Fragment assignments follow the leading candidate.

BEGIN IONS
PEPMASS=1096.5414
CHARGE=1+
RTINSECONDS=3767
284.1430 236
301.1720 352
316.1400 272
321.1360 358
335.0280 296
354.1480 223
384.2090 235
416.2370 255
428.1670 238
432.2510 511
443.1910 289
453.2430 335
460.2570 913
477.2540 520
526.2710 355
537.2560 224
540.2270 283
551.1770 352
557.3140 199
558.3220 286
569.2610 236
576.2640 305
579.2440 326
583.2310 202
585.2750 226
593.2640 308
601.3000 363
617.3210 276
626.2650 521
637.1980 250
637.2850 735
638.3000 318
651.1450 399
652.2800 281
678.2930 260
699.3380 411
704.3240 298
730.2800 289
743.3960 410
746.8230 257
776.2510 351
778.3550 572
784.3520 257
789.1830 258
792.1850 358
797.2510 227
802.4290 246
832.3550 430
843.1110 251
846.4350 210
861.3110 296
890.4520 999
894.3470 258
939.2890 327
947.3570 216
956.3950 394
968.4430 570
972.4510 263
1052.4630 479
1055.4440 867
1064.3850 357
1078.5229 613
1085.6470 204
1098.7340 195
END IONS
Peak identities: 354.15 (y3), 460.26 (b4), 540.23 (y4), 557.31 (b5), 637.29 (y5), 743.40 (b6), 784.35 (y6), 890.45 (b7), 968.44 (y8), 1078.52 (p-H2O)
Top candidate: KPSFPWFGM [99%]
Molecular formula: C55H73N11O11S
Matched intensity: 23%
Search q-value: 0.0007
Order not fixed by the main ion series: P2-S3, G8-M9

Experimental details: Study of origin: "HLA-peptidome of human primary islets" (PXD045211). The biological material was derived from Homo sapiens. Islets lysed by bead beating in IGEPAL buffer; HLA-I complexes immunoprecipitated with W6/32 beads, peptides acid-eluted, 5 kDa filtered, C18 cleaned; nanoElute Aurora C18 60 min gradient on timsTOF SCP, DDA-PASEF. Sample conditions: material: pancreatic islets; clinical group: non-diabetic donor; treatment: none (untreated); extract: HLA class I-bound peptides (W6/32 immunoprecipitation). The peptides under study were measured in the absence of a protease digestion step. The data come from timsTOF SCP.